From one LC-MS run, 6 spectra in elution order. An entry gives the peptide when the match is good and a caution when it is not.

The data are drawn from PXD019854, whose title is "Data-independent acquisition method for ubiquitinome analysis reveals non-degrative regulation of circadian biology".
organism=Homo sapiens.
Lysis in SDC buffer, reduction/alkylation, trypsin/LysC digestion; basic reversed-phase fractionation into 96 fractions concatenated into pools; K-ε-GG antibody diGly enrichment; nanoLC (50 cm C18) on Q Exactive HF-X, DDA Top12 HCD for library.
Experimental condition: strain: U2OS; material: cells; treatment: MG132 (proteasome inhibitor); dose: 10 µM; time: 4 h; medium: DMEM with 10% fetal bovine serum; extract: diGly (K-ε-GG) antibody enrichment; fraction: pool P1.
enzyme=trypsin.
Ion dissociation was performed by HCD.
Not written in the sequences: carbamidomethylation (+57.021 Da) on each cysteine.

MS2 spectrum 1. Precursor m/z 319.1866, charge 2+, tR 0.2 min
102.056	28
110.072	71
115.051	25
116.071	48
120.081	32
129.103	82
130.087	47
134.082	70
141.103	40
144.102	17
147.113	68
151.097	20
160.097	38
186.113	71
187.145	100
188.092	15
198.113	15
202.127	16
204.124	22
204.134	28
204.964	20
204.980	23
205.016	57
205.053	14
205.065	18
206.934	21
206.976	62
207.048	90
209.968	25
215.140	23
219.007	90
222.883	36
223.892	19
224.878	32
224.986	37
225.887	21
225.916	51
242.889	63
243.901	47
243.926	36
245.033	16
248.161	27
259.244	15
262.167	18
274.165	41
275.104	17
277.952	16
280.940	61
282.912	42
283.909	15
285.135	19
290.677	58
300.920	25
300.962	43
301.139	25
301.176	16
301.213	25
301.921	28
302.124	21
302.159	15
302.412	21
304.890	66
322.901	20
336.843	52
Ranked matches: no reliable match
Precursor neutral mass: 636.359 Da

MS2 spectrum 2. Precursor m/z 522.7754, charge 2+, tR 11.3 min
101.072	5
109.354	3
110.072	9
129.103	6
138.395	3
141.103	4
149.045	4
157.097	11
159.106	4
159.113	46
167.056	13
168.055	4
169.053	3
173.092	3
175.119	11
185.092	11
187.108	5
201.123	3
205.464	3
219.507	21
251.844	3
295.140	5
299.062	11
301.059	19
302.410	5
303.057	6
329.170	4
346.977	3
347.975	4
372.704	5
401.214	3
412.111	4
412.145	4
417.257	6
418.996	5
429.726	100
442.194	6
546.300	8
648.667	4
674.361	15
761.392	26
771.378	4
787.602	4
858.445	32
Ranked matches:
- SVPSQEK(gg)R - fairly high, 95%
Mods: a diglycine remnant of ubiquitin on K7
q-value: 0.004
Precursor neutral mass: 1043.536 Da
What each peak is:
101.072	5	imm. Q
109.354	3	?
110.072	9	?
129.103	6	?
138.395	3	?
141.103	4	?
149.045	4	?
157.097	11	internal PS-28
159.106	4	?
159.113	46	a2
167.056	13	?
168.055	4	?
169.053	3	?
173.092	3	?
175.119	11	y1
185.092	11	internal PS
187.108	5	b2
201.123	3	?
205.464	3	?
219.507	21	?
251.844	3	?
295.140	5	?
299.062	11	?
301.059	19	?
302.410	5	?
303.057	6	?
329.170	4	y4-17^2
346.977	3	?
347.975	4	?
372.704	5	?
401.214	3	?
412.111	4	?
412.145	4	?
417.257	6	y2
418.996	5	?
429.726	100	y6^2
442.194	6	internal PSQE
546.300	8	y3
648.667	4	?
674.361	15	y4
761.392	26	y5
771.378	4	?
787.602	4	?
858.445	32	y6

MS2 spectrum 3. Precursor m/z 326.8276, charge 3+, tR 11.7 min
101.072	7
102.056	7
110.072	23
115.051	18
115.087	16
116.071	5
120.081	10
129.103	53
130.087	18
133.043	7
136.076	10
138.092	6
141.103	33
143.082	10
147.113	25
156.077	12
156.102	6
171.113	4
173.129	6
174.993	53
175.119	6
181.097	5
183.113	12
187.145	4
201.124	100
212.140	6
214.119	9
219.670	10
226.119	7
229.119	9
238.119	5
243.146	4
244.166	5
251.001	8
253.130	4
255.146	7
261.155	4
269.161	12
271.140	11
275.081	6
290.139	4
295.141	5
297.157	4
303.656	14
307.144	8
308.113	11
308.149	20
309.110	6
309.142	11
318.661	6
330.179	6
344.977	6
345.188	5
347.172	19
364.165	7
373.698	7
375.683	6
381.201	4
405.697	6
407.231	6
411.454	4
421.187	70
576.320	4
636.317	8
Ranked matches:
- DLSK(gg)GGCK - fairly high, 85%
Mods: a diglycine remnant of ubiquitin on K4
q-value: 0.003
Precursor neutral mass: 977.461 Da
What each peak is:
101.072	7	?
102.056	7	?
110.072	23	?
115.051	18	?
115.087	16	?
116.071	5	?
120.081	10	?
129.103	53	y1-18
130.087	18	y1-17
133.043	7	imm. C(cam)
136.076	10	?
138.092	6	?
141.103	33	?
143.082	10	?
147.113	25	y1
156.077	12	?
156.102	6	?
171.113	4	?
173.129	6	?
174.993	53	?
175.119	6	?
181.097	5	?
183.113	12	?
187.145	4	?
201.124	100	a2
212.140	6	?
214.119	9	?
219.670	10	?
226.119	7	?
229.119	9	b2
238.119	5	?
243.146	4	?
244.166	5	?
251.001	8	?
253.130	4	?
255.146	7	?
261.155	4	?
269.161	12	?
271.140	11	?
275.081	6	internal GGC
290.139	4	?
295.141	5	?
297.157	4	?
303.656	14	?
307.144	8	y2
308.113	11	?
308.149	20	?
309.110	6	?
309.142	11	?
318.661	6	?
330.179	6	?
344.977	6	?
345.188	5	?
347.172	19	?
364.165	7	y3
373.698	7	?
375.683	6	y6^2
381.201	4	?
405.697	6	?
407.231	6	?
411.454	4	?
421.187	70	y4
576.320	4	?
636.317	8	?

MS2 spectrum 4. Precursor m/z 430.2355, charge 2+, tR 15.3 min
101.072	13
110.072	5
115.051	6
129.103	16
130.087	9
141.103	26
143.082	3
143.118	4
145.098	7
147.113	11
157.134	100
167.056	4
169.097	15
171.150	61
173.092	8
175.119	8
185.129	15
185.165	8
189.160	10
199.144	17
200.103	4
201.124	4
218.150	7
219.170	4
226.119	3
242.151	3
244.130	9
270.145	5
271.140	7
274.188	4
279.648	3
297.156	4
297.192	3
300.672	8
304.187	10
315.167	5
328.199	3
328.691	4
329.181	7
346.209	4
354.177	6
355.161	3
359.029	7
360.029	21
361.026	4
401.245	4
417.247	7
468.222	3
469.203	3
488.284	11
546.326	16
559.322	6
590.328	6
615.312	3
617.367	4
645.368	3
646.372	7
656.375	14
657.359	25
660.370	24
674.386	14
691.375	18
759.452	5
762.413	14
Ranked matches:
- QAATAELR - medium, 65%
- PATSTLNR - very low, 10%
Different peptides fit this precursor.
Precursor neutral mass: 858.456 Da
What each peak is (top candidate):
101.072	13	a1
110.072	5	?
115.051	6	?
129.103	16	?
130.087	9	?
141.103	26	?
143.082	3	?
143.118	4	?
145.098	7	?
147.113	11	?
157.134	100	?
167.056	4	?
169.097	15	?
171.150	61	?
173.092	8	?
175.119	8	y1
185.129	15	?
185.165	8	?
189.160	10	?
199.144	17	?
200.103	4	b2
201.124	4	?
218.150	7	?
219.170	4	?
226.119	3	?
242.151	3	?
244.130	9	?
270.145	5	?
271.140	7	b3
274.188	4	?
279.648	3	?
297.156	4	?
297.192	3	?
300.672	8	?
304.187	10	?
315.167	5	?
328.199	3	?
328.691	4	?
329.181	7	?
346.209	4	?
354.177	6	b4-18
355.161	3	b4-17
359.029	7	?
360.029	21	?
361.026	4	?
401.245	4	?
417.247	7	y3
468.222	3	?
469.203	3	?
488.284	11	y4
546.326	16	?
559.322	6	?
590.328	6	?
615.312	3	?
617.367	4	?
645.368	3	?
646.372	7	?
656.375	14	?
657.359	25	?
660.370	24	y6
674.386	14	?
691.375	18	?
759.452	5	?
762.413	14	?

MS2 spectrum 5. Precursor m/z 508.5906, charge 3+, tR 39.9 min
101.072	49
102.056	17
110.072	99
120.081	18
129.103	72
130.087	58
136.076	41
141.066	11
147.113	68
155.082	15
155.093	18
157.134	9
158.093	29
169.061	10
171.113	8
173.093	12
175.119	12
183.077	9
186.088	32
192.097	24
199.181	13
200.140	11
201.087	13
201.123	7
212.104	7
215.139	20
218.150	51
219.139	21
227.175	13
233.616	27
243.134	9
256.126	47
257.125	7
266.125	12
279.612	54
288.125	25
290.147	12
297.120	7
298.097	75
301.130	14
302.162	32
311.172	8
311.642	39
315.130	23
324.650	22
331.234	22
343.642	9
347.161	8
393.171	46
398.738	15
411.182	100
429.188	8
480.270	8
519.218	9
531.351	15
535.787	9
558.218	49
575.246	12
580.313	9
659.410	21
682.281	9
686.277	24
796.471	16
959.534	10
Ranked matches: no confident match
Precursor neutral mass: 1522.750 Da
A peptide near this m/z would explain some peaks: HCIM(ox)QANAEYHQSILAK [z=4] - 147.113 y1, 218.150 y2, 298.097 b2, 331.234 y3, 411.182 b3, 531.351 y5, 558.218 b4, 659.410 y6, 686.277 b5, 796.471 y7, 959.534 y8

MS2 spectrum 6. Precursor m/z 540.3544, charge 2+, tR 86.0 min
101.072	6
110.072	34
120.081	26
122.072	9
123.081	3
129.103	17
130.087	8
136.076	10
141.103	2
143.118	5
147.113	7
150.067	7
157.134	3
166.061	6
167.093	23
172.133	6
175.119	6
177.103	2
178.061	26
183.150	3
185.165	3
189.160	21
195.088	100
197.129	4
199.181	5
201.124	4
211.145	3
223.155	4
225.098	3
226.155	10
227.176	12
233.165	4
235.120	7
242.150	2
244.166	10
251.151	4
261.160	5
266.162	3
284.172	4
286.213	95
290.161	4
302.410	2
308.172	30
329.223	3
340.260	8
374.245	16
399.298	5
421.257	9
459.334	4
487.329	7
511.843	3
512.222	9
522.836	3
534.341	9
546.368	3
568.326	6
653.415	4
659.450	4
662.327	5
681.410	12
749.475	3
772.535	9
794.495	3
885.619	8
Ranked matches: no peptide assigned
Precursor neutral mass: 1078.694 Da